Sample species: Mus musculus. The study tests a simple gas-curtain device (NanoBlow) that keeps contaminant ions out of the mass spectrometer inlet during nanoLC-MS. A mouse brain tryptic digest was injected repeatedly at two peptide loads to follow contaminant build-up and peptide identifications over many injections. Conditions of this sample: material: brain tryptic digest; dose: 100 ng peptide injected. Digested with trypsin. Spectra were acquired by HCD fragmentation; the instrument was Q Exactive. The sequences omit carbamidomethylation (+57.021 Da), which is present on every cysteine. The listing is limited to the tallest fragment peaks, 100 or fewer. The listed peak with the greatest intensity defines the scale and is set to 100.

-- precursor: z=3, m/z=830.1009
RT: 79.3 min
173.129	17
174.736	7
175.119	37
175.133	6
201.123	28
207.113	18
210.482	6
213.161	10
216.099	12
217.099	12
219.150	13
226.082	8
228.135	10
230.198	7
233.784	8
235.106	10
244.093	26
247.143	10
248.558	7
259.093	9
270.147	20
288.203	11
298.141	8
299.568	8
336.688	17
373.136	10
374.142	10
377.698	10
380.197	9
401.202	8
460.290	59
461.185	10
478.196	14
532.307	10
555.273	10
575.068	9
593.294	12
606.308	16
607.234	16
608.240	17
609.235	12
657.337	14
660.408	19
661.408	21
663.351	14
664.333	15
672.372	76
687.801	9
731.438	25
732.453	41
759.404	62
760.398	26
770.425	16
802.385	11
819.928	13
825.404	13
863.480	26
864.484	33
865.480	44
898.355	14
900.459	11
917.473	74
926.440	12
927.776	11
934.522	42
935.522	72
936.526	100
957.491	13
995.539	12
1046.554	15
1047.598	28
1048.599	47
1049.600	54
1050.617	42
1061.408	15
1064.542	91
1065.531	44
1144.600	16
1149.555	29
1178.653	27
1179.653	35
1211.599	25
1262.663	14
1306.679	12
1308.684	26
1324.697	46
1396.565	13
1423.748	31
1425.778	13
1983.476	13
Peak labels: 173.129 = a2; 175.119 = y1; 201.123 = b2; 270.147 = b3-H2O; 288.203 = y2; 336.688 = y6²⁺; 380.197 = y7²⁺; 401.202 = internal DATI; 460.290 = y4; 606.308 = b11²⁺; 672.372 = y6; 759.404 = y7; 770.425 = b7; 900.459 = y9-NH3; 917.473 = y9; 1064.542 = y10; 1065.531 = b10-NH3; 1211.599 = b11; 1306.679 = b12-H2O; 1324.697 = b12; 1423.748 = b13
First choice: VTSVVFHPSQELVFSASPDATIR as its M+1 isotope - 90%
Calculated mass: 2486.2805 Da
Backbone bonds with an ion: 11 of 22
From protein: Pre-mRNA-processing factor 19 (Prpf19, Q99KP6)
Species: Mus musculus
Measured neutral mass: 2487.281 Da (M+1 peak)
Stretches of unproven order: V1-T2, S3-H7, P8-E11, S15-A16, P18-D19, A20-T21